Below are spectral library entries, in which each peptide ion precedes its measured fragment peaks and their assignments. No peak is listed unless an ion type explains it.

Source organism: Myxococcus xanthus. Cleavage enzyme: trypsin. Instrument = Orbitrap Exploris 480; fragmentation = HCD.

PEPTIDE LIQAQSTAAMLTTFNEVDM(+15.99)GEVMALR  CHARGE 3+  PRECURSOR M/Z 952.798
288.201,191 y2 / 328.161,235 int. QAQ / 355.233,475 b3 /
359.239,449 y3 / 490.279,338 y4 / 554.330,204 b5 /
589.346,318 y5 / 775.412,533 y7 / 884.476,374 b9 /
922.450,385 y8 / 973.482,335 y9-CH4SO / 1015.525,347 b10 /
1037.470,1000 y9 / 1136.543,571 y10 / 1265.586,249 y11 /
1315.620,219 y24^2 / 1363.628,206 y25-NH3^2 / 1379.626,415 y12 /
1526.690,173 y13
Match confidence: 99%

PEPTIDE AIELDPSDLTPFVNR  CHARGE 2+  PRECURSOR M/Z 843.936
289.162,41 y2 / 314.170,284 b3 / 340.149,116 int. ELD-H2O /
358.160,112 int. ELD / 427.260,51 b4 / 573.299,125 y10^2 /
615.323,47 y5-NH3 / 632.349,321 y5 / 733.401,111 y6 /
835.432,63 p-NH3^2 / 846.490,70 y7 / 961.523,50 y8 /
1048.551,85 y9 / 1145.599,1000 y10 / 1260.625,257 y11 /
1373.727,135 y12
Match confidence: 99%

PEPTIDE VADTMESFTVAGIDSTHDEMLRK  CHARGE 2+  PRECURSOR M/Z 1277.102
303.214,131 y2 / 387.190,68 b4 / 500.218,54 b5-H2O /
518.228,76 b5 / 547.332,117 y4 / 629.262,77 b6-H2O /
647.270,153 b6 / 676.381,282 y5 / 716.287,85 b7-H2O /
734.313,95 b7 / 791.415,132 y6 / 863.368,71 b8-H2O /
881.366,115 b8 / 928.469,125 y7 / 953.974,84 y17^2 /
964.409,219 b9-H2O / 982.429,103 b9 / 983.428,111 b9 13C /
1029.509,63 y8 / 1063.492,130 b10-H2O / 1116.547,451 y9 /
1134.531,82 y20^2 / 1152.519,54 b11 / 1213.561,300 y10-H2O /
1231.576,307 y10 / 1268.604,820 p-NH3^2 / 1344.644,133 y11 /
1401.685,509 y12 / 1402.678,719 y12 13C / 1472.717,736 y13 /
1473.717,1000 y13 13C / 1571.785,193 y14 / 1672.854,216 y15 /
1819.899,62 y16
Match confidence: 99%

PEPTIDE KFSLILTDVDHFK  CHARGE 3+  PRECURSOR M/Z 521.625
294.183,224 y2 / 323.171,228 y5^2 / 431.240,398 y3 /
476.285,413 b4 / 546.271,287 y4 / 571.368,202 b5-H2O /
572.350,205 b5-NH3 / 589.374,1000 b5 / 645.342,345 y5 /
702.459,259 b6 / 760.370,749 y6 / 861.412,947 y7
Match confidence: 99%